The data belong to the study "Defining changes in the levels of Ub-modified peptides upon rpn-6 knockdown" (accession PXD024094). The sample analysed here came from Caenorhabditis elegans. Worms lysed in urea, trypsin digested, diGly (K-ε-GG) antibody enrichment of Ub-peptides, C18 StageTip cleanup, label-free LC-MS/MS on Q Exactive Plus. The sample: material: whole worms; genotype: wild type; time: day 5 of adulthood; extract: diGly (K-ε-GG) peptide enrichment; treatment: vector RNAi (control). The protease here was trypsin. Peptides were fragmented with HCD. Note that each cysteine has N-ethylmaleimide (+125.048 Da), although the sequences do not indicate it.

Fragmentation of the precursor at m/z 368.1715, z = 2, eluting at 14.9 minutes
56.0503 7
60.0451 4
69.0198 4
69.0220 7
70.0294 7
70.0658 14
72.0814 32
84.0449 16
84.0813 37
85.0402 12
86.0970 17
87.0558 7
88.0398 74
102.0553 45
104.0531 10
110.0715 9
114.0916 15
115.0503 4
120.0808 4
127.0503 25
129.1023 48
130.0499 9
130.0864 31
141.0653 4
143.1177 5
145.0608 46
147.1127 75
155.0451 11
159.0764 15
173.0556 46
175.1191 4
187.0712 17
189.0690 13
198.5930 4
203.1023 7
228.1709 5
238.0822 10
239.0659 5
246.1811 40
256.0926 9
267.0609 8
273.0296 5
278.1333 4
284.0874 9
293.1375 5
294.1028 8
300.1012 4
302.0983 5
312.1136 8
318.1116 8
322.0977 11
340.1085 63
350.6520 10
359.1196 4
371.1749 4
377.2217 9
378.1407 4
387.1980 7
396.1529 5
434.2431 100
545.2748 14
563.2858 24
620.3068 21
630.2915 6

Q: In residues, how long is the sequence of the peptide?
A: A total of 7 residues.

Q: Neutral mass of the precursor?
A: From (m/z − 1.00728) × 2 we get 734.328 Da.

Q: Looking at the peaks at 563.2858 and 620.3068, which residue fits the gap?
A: It works out to 57.0210, which fits glycine (G) (residue mass 57.0215).

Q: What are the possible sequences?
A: DGEGMVK (confidence 99%)

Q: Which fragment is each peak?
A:
72.0814 V immonium
84.0449 E-H2O immonium
84.0813 K-NH3 immonium
88.0398 a1
102.0553 E immonium
104.0531 M immonium
129.1023 y1-H2O
130.0864 y1-NH3
145.0608 a2
147.1127 y1
155.0451 b2-H2O
159.0764 int. GE-CO
173.0556 b2
187.0712 int. GE
189.0690 int. GM
228.1709 y2-H2O
246.1811 y2
284.0874 b3-H2O
300.1012 int. EGM-H2O
302.0983 b3
318.1116 int. EGM
359.1196 b4
377.2217 y3
434.2431 y4
545.2748 y5-H2O
563.2858 y5
620.3068 y6

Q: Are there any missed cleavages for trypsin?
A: No.